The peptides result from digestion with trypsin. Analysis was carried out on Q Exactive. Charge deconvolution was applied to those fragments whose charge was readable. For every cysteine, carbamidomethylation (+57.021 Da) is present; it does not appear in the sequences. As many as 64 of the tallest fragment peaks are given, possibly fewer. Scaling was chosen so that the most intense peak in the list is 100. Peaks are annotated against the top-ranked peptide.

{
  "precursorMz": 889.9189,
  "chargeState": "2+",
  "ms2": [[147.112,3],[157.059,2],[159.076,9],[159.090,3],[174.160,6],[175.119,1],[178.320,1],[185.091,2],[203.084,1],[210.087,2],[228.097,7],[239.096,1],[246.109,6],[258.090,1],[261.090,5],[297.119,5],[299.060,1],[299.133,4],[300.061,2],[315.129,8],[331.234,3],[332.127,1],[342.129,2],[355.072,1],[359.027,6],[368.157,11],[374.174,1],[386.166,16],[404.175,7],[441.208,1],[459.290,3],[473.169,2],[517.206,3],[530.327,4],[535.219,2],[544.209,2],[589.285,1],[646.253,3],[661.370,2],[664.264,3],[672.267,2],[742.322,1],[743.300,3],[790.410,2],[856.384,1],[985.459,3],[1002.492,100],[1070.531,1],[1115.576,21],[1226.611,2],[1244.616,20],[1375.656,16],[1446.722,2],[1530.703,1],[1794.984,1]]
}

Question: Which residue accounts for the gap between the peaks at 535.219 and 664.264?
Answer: Peak-to-peak difference 129.045; matches glutamate (E), residue mass 129.043.

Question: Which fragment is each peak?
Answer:
| m/z | ion |
|---|---|
| 147.112 | y1+ +K |
| 331.234 | y3+ +AL |
| 459.290 | y4+ +Q |
| 530.327 | y5+ +A |
| 661.370 | y6+ +M |
| 790.410 | y7+ +E |
| 1002.492 | y9+ +PN[Deamidated] |
| 1115.576 | y10+ +L |
| 1244.616 | y11+ +E |
| 1375.656 | y12+ +M |
| 159.076 | b2+ +SA |
| 246.109 | b3+ +S |
| 404.175 | b5+ +SA |
| 535.219 | b6+ +M |
| 664.264 | b7+ +E |
| 985.459 | y9-NH3+ |
| 1226.611 | y11-H2O+ |
| 228.097 | b3-H2O+ |
| 315.129 | b4-H2O+ |
| 386.166 | b5-H2O+ |
| 517.206 | b6-H2O+ |
| 646.253 | b7-H2O+ |
| 856.384 | b9-H2O+ |
| 203.084 | int. AM |
| 261.090 | int. ME |
| 332.127 | int. AME |
| 342.129 | int. PN[Deamidated]E |
| 374.174 | int. MEL |
| 473.169 | int. PN[Deamidated]EM |
| 544.209 | int. PN[Deamidated]EMA |
| 672.267 | int. PN[Deamidated]EMAQ |

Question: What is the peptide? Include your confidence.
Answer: SASSAMELPN[Deamidated]EMAQALK [0.95]